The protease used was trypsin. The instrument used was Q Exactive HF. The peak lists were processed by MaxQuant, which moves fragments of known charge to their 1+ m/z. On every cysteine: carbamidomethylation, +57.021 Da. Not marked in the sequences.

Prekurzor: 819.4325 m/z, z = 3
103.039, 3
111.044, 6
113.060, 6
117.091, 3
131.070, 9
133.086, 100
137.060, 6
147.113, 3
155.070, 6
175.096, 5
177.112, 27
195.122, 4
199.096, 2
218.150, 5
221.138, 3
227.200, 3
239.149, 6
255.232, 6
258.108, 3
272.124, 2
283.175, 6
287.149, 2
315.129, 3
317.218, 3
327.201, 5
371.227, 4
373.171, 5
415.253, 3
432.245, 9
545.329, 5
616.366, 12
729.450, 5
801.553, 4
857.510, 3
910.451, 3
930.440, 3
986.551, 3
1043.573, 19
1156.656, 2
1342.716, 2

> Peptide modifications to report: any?
No modifications to list.

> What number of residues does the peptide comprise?
Number of residues: 24.

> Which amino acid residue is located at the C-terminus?
Lysine, written K.

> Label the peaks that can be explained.
y1+ 147.113
y2+ 218.150
int AAD 258.108
b3-H2O+ 272.124
int GEQ 315.129
y3+ 317.218
int ALAA 327.201
b4-H2O+ 373.171
y4+ 432.245
y5+ 545.329
y6+ 616.366
y7+ 729.450
y8+ 857.510
b9+ 930.440
y9+ 986.551
y10+ 1043.573
y11+ 1156.656
y13+ 1342.716

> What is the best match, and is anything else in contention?
TSTTPEIEALAADIGEQIAIDVAK - 99%

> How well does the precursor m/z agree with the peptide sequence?
Referenced to the computed m/z of 819.4304, the error is +2.6 ppm.

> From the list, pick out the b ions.
b9.

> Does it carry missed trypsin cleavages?
Count: 0.

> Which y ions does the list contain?
y1, y2, y3, y4, y5, y6, y7, y8, y9, y10, y11 and y13.